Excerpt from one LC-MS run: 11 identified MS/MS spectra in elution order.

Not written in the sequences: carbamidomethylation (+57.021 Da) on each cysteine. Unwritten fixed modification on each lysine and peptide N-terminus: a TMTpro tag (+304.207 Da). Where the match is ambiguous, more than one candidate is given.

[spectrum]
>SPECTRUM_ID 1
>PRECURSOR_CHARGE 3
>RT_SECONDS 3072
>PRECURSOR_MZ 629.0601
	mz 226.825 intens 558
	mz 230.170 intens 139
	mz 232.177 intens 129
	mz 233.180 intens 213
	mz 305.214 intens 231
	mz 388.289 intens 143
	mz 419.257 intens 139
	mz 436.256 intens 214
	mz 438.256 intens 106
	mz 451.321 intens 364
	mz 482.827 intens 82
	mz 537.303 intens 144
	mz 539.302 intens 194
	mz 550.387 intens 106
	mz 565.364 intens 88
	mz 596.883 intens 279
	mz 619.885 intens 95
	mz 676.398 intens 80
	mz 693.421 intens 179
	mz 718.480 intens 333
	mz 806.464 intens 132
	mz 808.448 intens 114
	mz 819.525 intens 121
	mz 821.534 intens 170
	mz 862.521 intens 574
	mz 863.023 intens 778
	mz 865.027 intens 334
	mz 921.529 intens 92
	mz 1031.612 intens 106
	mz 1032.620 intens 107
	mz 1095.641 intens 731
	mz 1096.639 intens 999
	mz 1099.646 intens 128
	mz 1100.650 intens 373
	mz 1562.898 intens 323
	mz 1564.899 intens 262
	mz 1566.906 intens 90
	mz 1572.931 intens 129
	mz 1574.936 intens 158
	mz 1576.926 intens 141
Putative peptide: NLKLDQNK 90%
Order not shown by the fragments: L2-K3
Fragment ions:
ion	m/z
y1	451.321
b5 2+	596.883
tag ion	305.214
y3	693.421
b1	419.257
y4	808.448
y5	921.529
y2	565.364
b3 2+	482.827
y3-NH3	676.398

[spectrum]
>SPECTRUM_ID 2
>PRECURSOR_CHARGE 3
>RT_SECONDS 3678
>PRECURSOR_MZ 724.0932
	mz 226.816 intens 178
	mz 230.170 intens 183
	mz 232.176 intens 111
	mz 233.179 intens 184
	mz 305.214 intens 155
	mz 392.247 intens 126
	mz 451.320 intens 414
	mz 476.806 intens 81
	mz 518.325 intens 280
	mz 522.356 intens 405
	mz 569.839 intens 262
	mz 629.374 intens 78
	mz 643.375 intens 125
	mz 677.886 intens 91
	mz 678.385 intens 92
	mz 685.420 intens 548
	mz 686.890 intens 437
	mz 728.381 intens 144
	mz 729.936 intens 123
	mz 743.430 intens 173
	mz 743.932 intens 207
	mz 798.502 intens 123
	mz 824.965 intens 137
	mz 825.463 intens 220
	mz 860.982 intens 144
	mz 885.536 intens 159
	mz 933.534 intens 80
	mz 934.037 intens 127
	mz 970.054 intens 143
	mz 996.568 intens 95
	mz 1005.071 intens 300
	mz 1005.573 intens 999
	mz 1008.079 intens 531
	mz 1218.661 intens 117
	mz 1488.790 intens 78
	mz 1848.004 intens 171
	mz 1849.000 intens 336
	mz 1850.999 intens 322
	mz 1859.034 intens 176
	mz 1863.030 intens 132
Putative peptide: SQKGEFSIYAK 99%
Order not shown by the fragments: Q2-K3, G4-E5
Fragment ions:
ion	m/z
y3	685.420
b7 2+	686.890
y1	451.320
y2	522.356
b5 2+	569.839
b9 2+ 13C	825.463
b8 2+ 13C	743.932
b8 2+	743.430
y5	885.536
tag ion	305.214
b9 2+	824.965
b1	392.247
b6 2+	643.375
y4	798.502
y8	1218.661
b7-H2O 2+ 13C	678.385
b7-H2O 2+	677.886
b3 2+	476.806

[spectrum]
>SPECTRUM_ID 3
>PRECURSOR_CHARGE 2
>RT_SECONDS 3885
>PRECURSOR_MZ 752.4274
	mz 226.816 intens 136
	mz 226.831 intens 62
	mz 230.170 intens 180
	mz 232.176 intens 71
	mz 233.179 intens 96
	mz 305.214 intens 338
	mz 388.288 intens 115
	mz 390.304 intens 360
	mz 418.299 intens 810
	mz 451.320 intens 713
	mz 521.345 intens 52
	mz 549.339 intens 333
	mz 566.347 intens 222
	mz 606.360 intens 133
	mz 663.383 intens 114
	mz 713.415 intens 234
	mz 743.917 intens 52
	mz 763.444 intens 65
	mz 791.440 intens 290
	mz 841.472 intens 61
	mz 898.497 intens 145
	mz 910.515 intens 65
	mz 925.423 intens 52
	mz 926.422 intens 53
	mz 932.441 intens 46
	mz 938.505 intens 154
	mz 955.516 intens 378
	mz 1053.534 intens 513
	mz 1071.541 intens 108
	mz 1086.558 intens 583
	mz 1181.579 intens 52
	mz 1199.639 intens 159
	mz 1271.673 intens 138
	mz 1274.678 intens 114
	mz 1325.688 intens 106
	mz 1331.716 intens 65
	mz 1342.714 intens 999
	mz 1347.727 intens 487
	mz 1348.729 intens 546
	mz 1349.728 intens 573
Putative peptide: IMGGQFDK 99%
Order not shown by the fragments: none
Fragment ions:
ion	m/z
b1	418.299
y1	451.320
y7	1086.558
b7	1053.534
y6	955.516
a1	390.304
tag ion	305.214
b2	549.339
b5	791.440
y3	713.415
y2	566.347
b6	938.505
y5	898.497
b3	606.360
b4	663.383
a6	910.515
a5	763.444
y4	841.472
prec-NH3 2+	743.917
a2	521.345

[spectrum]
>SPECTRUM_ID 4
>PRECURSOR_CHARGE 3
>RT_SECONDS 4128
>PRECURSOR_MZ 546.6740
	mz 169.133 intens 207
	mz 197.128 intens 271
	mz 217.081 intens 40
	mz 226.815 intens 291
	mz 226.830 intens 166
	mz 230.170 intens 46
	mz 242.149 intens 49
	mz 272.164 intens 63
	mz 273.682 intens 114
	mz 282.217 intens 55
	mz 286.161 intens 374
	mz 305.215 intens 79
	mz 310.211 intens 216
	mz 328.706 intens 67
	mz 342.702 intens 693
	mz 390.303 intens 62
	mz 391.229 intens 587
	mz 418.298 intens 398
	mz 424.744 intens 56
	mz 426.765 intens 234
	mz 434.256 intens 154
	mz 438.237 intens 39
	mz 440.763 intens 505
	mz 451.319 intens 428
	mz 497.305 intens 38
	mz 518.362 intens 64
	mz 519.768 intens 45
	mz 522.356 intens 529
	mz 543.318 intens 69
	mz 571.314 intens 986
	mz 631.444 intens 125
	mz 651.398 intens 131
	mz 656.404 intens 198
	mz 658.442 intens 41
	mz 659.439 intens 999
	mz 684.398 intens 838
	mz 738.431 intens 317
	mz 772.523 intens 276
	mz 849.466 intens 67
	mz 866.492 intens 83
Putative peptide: IQILQSEAK 99%
Order not shown by the fragments: Q2-I3
Fragment ions:
ion	m/z
b3	659.439
y2	522.356
y1	451.319
b1	418.298
y4	738.431
b4	772.523
y3	651.398
a3	631.444
y5	866.492
tag ion	305.215
y5-NH3	849.466
a2	518.362
a1	390.303
y5-H2O 2+	424.744

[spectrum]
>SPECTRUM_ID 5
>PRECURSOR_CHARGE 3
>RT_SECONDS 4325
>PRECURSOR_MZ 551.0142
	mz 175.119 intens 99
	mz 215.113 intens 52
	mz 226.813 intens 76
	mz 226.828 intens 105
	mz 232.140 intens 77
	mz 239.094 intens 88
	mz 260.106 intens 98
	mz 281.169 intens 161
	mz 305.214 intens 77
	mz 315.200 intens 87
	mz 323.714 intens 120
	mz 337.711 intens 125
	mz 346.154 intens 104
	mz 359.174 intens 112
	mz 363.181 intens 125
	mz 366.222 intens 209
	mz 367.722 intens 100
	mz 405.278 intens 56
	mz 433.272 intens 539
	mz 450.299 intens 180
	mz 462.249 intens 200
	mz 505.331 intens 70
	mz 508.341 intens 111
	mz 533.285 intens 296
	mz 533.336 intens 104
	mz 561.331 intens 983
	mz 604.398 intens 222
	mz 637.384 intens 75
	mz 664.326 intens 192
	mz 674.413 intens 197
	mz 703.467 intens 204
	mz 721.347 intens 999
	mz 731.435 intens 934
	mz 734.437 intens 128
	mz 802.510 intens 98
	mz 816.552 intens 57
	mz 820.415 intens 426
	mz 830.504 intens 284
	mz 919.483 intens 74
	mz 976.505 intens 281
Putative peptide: SLVVLTPEGK 90%
Order not shown by the fragments: S1-L2, G9-K10
Fragment ions:
ion	m/z
b3	604.398
b4	703.467
y4	734.437
y2	508.341
y4 2+	367.722
tag ion	305.214
y3	637.384
b2	505.331
b5	816.552
Probably co-isolated: QQIGVVGMAVMGR (3+, m/z 550.64): y1 175.119, y2 232.140, y3 363.181, y4 462.249, y5 533.285, b2 561.331, y6 664.326, b3 674.413, y7 721.347, b4 731.435, y8 820.415, b5 830.504, y9 919.483, y10 976.505

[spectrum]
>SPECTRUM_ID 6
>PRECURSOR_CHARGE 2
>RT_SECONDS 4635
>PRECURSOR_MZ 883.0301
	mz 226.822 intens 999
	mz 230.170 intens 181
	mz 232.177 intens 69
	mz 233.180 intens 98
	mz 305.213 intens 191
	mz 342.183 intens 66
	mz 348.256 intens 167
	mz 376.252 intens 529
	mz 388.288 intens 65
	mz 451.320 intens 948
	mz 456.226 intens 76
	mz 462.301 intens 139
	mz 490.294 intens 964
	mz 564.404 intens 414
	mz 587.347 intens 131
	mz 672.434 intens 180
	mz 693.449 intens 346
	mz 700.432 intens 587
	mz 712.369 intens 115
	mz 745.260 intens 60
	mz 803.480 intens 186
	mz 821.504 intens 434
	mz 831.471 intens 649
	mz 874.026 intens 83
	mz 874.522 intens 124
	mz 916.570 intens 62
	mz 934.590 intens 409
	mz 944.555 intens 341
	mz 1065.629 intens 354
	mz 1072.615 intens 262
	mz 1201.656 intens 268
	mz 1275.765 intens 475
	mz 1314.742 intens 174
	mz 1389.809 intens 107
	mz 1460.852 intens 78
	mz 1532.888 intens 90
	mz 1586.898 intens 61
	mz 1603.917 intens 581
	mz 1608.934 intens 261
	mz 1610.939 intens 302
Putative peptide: ANPLMLQEIK 99%
Order not shown by the fragments: none
Fragment ions:
ion	m/z
b2	490.294
y1	451.320
b5	831.471
b4	700.432
b1	376.252
y8	1275.765
y4	821.504
y2	564.404
y5	934.590
y6	1065.629
y3	693.449
b6	944.555
b8	1201.656
b7	1072.615
tag ion	305.213
a5	803.480
a4	672.434
b9	1314.742
a1	348.256
a2	462.301
b3	587.347
prec-NH3 2+	874.522
int(PLMLQE)	712.369
y9	1389.809
prec-H2O 2+	874.026
int(NPLM)	456.226
int(PLM)	342.183
y5-H2O	916.570

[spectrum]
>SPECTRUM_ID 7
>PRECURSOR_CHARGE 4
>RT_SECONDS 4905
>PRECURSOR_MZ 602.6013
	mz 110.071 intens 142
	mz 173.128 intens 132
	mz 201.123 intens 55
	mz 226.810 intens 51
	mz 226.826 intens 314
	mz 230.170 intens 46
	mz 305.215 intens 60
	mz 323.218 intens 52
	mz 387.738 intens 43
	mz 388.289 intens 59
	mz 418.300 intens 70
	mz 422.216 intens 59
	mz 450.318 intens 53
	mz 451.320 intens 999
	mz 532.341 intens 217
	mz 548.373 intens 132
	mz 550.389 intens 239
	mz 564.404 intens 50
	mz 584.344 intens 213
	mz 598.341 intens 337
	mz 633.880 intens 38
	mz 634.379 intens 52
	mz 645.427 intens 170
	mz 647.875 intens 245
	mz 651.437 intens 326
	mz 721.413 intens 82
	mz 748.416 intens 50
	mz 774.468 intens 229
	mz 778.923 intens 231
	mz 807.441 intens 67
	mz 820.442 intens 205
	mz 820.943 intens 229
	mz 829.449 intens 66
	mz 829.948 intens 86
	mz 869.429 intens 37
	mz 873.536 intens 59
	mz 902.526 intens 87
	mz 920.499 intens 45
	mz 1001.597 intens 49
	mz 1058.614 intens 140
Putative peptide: LNLEVGAGHVFDTVTVK 99%
Order not shown by the fragments: G6-A7
Fragment ions:
ion	m/z
y1	451.320
b9 2+	598.341
y3	651.437
b10 2+	647.875
y2	550.389
b12 2+	778.923
b4	774.468
b13-H2O 2+ 13C	820.943
b2	532.341
b13-H2O 2+	820.442
b3	645.427
immonium H	110.071
b8	1058.614
int(TV-CO)	173.128
b13 2+ 13C	829.948
b11 2+	721.413
b1	418.300
b13 2+	829.449
tag ion	305.215
b5	873.536
int(TV)	201.123
b7	1001.597
b15-H2O 2+	920.499

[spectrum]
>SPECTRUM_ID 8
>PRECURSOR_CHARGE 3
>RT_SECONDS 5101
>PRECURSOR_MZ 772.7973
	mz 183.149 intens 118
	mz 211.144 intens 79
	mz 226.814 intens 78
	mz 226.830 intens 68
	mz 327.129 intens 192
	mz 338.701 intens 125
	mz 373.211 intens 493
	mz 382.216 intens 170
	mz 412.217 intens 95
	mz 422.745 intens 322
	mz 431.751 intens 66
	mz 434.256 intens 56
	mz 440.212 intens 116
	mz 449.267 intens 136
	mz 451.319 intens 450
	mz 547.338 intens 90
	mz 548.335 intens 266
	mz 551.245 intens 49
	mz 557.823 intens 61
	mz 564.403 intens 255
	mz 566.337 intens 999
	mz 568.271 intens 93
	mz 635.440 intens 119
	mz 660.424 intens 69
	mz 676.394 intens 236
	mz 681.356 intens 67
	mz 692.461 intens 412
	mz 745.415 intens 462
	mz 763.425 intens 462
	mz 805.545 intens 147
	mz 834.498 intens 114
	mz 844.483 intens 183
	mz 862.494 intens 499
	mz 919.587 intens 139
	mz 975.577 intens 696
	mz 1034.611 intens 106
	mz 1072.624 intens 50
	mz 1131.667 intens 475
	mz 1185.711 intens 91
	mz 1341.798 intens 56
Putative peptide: GSVQSVLPIPNDLGAIK 99%
Order not shown by the fragments: G1-S2, N11-D12
Fragment ions:
ion	m/z
y8 2+	566.337
b7	975.577
b6	862.494
y8	1131.667
b5-H2O	745.415
b5	763.425
y1	451.319
y4	692.461
b3	548.335
y2	564.403
b4	676.394
int(PND)	327.129
b6-H2O	844.483
y5	805.545
b2	449.267
y3	635.440
int(LP-CO)	183.149
int(IPND)	440.212
a6	834.498
y7	1034.611
int(PNDLGA)	568.271
b9	1185.711
int(LP)	211.144
y8-NH3 2+	557.823
y10	1341.798
b8	1072.624

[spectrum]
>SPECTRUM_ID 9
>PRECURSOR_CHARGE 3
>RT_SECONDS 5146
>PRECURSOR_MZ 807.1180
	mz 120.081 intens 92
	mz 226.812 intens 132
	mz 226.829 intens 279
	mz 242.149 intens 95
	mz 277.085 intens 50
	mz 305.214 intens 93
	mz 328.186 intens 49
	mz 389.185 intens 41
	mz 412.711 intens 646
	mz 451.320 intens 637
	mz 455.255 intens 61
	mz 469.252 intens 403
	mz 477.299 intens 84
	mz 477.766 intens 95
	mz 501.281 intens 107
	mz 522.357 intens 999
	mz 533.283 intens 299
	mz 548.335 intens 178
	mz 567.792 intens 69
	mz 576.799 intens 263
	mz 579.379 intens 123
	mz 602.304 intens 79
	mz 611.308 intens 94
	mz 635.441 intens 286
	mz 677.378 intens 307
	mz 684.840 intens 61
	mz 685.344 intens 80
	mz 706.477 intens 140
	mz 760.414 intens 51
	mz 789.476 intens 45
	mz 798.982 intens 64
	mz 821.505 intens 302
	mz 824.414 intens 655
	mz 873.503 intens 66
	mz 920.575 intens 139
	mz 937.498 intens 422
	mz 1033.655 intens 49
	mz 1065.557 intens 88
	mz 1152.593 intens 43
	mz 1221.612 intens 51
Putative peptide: TAAEM(ox)IQSSFLVDAIAK 99%
Order not shown by the fragments: T1-A2, S9-F10
Fragment ions:
ion	m/z
y2	522.357
b5	824.414
y1	451.320
b6	937.498
b4	677.378
y5	821.505
y3	635.441
b3	548.335
y4	706.477
y6	920.575
int(IQ)	242.149
tag ion	305.214
immonium F	120.081
b7	1065.557
b2	477.299
b6-CH4SO	873.503
b9-H2O	1221.612
b5-CH4SO	760.414
int(EM(ox))	277.085
int(LVD)	328.186
y7	1033.655
b8	1152.593
int(M(ox)IQ)	389.185

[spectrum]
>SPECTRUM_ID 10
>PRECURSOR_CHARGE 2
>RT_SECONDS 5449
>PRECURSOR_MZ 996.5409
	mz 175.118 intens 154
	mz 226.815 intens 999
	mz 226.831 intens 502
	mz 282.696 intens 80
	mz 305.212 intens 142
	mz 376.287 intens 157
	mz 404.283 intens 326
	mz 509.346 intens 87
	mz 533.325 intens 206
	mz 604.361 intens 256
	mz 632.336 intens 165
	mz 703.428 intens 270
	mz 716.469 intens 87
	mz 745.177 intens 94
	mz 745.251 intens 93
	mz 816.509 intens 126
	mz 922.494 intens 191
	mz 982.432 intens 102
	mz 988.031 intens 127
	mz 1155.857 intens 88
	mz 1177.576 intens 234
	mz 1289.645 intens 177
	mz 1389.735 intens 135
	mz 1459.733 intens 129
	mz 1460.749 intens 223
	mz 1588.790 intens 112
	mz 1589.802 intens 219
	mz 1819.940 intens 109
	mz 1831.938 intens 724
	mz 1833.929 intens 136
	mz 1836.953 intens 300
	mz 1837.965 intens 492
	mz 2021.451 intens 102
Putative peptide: VEAVINLMGESIAGER 90%
Order not shown by the fragments: N6-E10, S11-E15
Fragment ions:
ion	m/z
b1	404.283
b4	703.428
b3	604.361
y14 13C	1460.749
b2	533.325
y12	1289.645
y6	632.336
a1	376.287
y1	175.118
tag ion	305.212
y14	1459.733
prec-NH3 2+	988.031
b5	816.509
y15	1588.790

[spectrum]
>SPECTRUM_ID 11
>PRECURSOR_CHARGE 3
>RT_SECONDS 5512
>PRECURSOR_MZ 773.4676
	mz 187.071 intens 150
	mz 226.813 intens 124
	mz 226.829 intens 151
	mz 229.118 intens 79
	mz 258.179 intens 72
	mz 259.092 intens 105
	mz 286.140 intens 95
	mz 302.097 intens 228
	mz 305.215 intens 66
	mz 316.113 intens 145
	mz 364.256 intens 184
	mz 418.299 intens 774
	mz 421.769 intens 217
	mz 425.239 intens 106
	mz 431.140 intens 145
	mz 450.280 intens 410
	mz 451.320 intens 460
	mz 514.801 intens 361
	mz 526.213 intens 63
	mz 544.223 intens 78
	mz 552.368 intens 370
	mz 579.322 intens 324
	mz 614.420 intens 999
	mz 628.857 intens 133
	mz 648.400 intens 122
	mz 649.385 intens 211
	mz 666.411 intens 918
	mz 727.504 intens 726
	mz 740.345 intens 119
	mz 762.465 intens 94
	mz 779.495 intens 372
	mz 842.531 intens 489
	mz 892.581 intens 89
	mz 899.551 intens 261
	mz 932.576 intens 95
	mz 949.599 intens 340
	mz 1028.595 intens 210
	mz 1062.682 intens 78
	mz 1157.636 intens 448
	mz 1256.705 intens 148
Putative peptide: LPVLDGEEVIGLINTK 99%
Order not shown by the fragments: P2-V3
Fragment ions:
ion	m/z
b3	614.420
y3	666.411
b1	418.299
b4	727.504
b5	842.531
y1	451.320
b8	1157.636
y4	779.495
y2	552.368
y6	949.599
b6	899.551
int(DGE)	302.097
y3-NH3	649.385
b7	1028.595
int(GE)	187.071
b9	1256.705
int(GEE)	316.113
int(DGEE)	431.140
y3-H2O	648.400
int(PVLD)	425.239
int(EE)	259.092
int(LDG)	286.140
y6-NH3	932.576
y4-NH3	762.465
y5	892.581
int(LD)	229.118
y7	1062.682
tag ion	305.215

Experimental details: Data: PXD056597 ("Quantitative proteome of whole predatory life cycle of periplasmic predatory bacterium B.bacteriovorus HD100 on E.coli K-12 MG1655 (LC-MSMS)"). organism=Bdellovibrio bacteriovorus HD100. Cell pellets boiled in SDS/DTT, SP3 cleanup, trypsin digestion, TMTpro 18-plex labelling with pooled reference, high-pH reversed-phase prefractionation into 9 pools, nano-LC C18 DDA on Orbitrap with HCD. Sample details: strain: HD100 and K-12 MG1655; material: cell pellet; genotype: wild type; medium: Ca/HEPES buffer. The protease used was trypsin. Measurements were performed with Orbitrap Fusion Lumos as the instrument.